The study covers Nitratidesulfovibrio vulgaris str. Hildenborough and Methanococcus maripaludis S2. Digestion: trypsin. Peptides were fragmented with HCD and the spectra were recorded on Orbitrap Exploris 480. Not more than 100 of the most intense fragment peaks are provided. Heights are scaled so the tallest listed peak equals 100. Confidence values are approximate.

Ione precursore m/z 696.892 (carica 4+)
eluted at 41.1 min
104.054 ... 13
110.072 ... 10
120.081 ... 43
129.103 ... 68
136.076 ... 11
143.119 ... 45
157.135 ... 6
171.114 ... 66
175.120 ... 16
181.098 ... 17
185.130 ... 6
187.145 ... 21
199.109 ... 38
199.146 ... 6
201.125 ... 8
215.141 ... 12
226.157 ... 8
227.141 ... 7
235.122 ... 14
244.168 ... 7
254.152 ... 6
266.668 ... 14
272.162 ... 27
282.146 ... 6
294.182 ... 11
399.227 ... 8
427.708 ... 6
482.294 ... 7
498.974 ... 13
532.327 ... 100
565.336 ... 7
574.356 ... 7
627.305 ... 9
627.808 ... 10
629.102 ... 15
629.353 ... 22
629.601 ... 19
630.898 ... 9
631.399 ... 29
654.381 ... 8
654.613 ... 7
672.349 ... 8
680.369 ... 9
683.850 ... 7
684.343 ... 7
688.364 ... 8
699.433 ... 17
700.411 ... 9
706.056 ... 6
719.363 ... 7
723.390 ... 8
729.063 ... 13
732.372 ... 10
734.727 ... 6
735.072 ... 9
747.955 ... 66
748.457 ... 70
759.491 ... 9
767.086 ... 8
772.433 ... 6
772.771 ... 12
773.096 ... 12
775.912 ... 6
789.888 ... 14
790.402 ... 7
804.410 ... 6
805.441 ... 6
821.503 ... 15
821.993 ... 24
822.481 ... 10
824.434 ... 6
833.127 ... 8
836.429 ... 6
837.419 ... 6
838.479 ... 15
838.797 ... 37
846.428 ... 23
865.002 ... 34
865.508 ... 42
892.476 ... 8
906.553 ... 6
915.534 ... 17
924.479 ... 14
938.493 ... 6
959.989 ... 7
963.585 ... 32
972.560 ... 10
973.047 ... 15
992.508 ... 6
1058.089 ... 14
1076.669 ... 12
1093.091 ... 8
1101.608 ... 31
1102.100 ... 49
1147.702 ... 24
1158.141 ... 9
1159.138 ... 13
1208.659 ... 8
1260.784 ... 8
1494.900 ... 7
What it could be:
1. GLTPTISGNNTSFPHIAIGFKVPFLR, 75%
2. GLTPTISGNNTSFPHLAIGFKVPFLR, 25%
These differ only by I and L, which have the same mass.
Identified fragments under the best match:
imm(H)	110.07
imm(F)	120.08
a2	143.12
internal IA-CO	157.14
b2	171.11
y1	175.12
internal TP-H2O	181.10
internal IA	185.13
internal LT-CO	187.15
internal TP	199.11
internal IS	201.13
internal LT	215.14
internal PH	235.12
a3	244.17
b3-H2O	254.15
y4^2	266.67
b3	272.16
internal PTIS	399.23
y8^2	482.29
y13^3	498.97
y4	532.33
b6-H2O	565.34
y10^2	574.36
y23^4	629.10
y23^4+i	629.35
y23^4+2i	629.60
y11^2	630.90
y5	631.40
y12^2	699.43
y20^3	734.73
y13^2	747.96
y13^2+i	748.46
y6	759.49
y21^3	772.43
y21^3+i	772.77
y14^2	821.50
b24^3	833.13
b17-NH3^2	846.43
y15^2	865.00
y15^2+i	865.51
y7	906.55
y16^2	915.53
y8	963.59
y17^2	972.56
y19^2	1058.09
y9	1076.67
y20-NH3^2	1093.09
y20^2	1101.61
y20^2+i	1102.10
y10	1147.70
y21^2	1158.14
y22^2	1208.66
y11	1260.78
y13	1494.90